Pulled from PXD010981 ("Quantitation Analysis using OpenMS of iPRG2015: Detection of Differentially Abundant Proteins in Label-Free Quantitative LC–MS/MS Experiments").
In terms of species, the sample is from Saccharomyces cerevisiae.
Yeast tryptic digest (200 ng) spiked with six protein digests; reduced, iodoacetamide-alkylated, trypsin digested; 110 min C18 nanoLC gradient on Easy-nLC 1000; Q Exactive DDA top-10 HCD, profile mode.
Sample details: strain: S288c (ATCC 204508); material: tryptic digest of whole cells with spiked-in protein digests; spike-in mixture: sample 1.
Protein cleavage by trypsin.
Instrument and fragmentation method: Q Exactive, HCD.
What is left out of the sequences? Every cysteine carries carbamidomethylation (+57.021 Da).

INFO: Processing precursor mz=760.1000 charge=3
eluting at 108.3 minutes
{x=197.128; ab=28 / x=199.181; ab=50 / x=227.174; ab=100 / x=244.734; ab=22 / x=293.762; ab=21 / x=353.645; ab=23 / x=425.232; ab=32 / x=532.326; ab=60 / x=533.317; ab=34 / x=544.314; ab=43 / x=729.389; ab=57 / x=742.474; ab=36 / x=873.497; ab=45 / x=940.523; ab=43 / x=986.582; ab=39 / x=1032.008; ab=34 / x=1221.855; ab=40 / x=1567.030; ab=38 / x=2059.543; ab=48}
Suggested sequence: ILATPVLDEINIIDLTPGSRK
Estimated probability: 60%
Could also be: none
Labelled peaks: 544.314 is y5, 986.582 is y9, 940.523 is y17++, 227.174 is b2, 199.181 is a2